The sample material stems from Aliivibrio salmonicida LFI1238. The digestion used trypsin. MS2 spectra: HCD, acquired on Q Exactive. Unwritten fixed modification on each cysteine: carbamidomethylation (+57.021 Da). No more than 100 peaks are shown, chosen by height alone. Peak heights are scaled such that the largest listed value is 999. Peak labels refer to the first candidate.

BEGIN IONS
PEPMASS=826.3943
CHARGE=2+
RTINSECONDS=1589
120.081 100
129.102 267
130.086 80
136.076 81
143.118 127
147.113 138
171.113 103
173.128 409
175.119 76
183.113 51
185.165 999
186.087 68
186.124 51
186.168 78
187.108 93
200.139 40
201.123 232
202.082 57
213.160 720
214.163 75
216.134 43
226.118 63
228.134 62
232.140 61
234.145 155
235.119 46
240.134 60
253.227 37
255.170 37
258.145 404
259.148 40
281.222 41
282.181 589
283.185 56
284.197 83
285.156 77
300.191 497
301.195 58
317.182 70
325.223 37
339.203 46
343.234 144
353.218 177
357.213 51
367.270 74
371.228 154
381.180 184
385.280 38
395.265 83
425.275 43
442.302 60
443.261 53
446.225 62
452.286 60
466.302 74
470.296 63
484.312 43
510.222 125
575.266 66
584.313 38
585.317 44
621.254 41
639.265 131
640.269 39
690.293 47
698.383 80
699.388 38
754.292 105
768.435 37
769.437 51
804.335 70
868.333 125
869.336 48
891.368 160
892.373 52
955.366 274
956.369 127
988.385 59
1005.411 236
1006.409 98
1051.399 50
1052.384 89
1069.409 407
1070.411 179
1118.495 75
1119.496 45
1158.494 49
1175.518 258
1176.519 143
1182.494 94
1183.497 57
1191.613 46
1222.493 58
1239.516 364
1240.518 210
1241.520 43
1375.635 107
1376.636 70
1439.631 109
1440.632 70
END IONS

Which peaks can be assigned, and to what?
147.113: y1+
234.145: y2+
381.180: y3+
510.222: y4+
639.265: y5+
754.292: y6+
868.333: y7+
955.366: y8+
1069.409: y9+
1182.494: y10+
1239.516: y11+
1439.631: y13+
213.160: b2+
300.191: b3+
470.296: b5+
129.102: y1-H2O+
130.086: y1-NH3+
216.134: y2-H2O+
317.182: y3-CH4SO+
446.225: y4-CH4SO+
575.266: y5-CH4SO+
621.254: y5-H2O+
690.293: y6-CH4SO+
804.335: y7-CH4SO+
891.368: y8-CH4SO+
1005.411: y9-CH4SO+
1051.399: y9-H2O+
1052.384: y9-NH3+
1118.495: y10-CH4SO+
1175.518: y11-CH4SO+
1222.493: y11-NH3+
1375.635: y13-CH4SO+
282.181: b3-H2O+
395.265: b4-H2O+
452.286: b5-H2O+
185.165: a2+
442.302: a5+
143.118: LG-CO internal
171.113: LG internal
173.128: SL-CO internal
183.113: SL-H2O internal
187.108: VS internal
200.139: LN-CO internal
201.123: SL internal
202.082: NS internal
228.134: LN internal
240.134: SLG-H2O internal
258.145: SLG internal
284.197: LGL internal
285.156: GLN internal
357.213: VSLG internal
371.228: SLGL internal
186.168: a2+ isotope
214.163: b2+ isotope
259.148: SLG internal isotope
283.185: b3-H2O+ isotope
301.195: b3+ isotope
640.269: y5+ isotope
869.336: y7+ isotope
892.373: y8-CH4SO+ isotope
956.369: y8+ isotope
1006.409: y9-CH4SO+ isotope
1070.411: y9+ isotope
1119.496: y10-CH4SO+ isotope
1176.519: y11-CH4SO+ isotope
1183.497: y10+ isotope
1240.518: y11+ isotope
1241.520: y11+ 2nd isotope
1376.636: y13-CH4SO+ isotope
1440.632: y13+ isotope

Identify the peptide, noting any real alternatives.
LVSLGLNSNDEEM[Oxidation]SK
Posterior probability: 0.99